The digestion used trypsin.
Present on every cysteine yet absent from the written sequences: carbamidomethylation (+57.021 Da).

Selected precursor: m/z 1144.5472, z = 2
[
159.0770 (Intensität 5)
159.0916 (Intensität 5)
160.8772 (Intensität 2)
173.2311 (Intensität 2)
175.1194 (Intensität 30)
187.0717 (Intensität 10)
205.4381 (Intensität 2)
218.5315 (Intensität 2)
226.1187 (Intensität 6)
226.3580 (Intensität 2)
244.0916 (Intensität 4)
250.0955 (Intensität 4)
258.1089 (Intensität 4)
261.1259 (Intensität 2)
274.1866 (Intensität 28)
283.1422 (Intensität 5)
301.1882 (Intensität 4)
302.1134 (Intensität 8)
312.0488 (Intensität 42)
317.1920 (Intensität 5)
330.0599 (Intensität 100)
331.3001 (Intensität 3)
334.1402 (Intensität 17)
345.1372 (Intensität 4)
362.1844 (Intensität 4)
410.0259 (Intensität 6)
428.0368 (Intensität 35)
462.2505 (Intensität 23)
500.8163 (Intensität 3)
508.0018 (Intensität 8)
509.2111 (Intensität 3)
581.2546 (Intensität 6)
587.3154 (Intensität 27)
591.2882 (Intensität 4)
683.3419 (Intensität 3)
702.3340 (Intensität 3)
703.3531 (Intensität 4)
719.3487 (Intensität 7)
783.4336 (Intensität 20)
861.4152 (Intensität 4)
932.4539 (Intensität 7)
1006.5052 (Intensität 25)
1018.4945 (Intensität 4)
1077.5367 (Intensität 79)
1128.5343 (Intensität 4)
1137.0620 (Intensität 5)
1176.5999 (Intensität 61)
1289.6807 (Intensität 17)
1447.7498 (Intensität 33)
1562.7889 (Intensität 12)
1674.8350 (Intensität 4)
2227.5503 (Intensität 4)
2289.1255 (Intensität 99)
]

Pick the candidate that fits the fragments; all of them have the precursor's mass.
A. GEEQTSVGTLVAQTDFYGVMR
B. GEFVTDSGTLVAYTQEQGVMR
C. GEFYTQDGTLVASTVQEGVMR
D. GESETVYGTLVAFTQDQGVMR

C, sequence GEFYTQDGTLVASTVQEGVMR.

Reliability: almost certain
Explained peaks: 159.0770 -> a2, 175.1194 -> y1, 187.0717 -> b2, 244.0916 -> internal-QD, 258.1089 -> internal-QE, 334.1402 -> b3, 462.2505 -> y4, 591.2882 -> y5, 702.3340 -> y6-NH3, 719.3487 -> y6, 1006.5052 -> y9, 1077.5367 -> y10, 1176.5999 -> y11, 1289.6807 -> y12, 1447.7498 -> y14, 1562.7889 -> y15